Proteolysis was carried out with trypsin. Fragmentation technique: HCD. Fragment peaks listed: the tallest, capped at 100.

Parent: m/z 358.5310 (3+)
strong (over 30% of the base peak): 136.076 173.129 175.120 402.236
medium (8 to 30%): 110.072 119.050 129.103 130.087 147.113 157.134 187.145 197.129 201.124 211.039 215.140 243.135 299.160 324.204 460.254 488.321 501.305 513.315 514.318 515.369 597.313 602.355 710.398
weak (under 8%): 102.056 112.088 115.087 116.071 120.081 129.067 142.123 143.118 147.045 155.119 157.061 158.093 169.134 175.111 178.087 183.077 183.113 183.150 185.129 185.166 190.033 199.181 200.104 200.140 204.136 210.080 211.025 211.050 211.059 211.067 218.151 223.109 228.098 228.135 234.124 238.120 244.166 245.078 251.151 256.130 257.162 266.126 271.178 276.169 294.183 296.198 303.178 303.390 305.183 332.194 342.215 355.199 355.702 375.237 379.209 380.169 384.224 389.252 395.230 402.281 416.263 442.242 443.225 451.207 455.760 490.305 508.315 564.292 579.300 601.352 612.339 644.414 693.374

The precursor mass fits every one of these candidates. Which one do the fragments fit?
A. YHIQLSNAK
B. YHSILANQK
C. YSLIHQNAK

C; YSLIHQNAK.

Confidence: almost certain, 99%
Annotated peaks: y(1) (147.11) | y(2) (218.15) | y(3) (332.19) | y(4) (460.25) | y(5) (597.31) | y(5)^2 (299.16) | y(6) (710.40) | y(6)^2 (355.70) | y(8)^2 (455.76) | y(1)-H2O (129.10) | y(1)-NH3 (130.09) | y(2)-H2O (200.14) | y(2)-NH3 (201.12) | y(4)-H2O (442.24) | y(4)-NH3 (443.23) | y(6)-NH3 (693.37) | a(2) (223.11) | internal IHQ (379.21) | internal HQN (380.17) | internal HQNA (451.21) | immonium H (110.07) | immonium Y (136.08)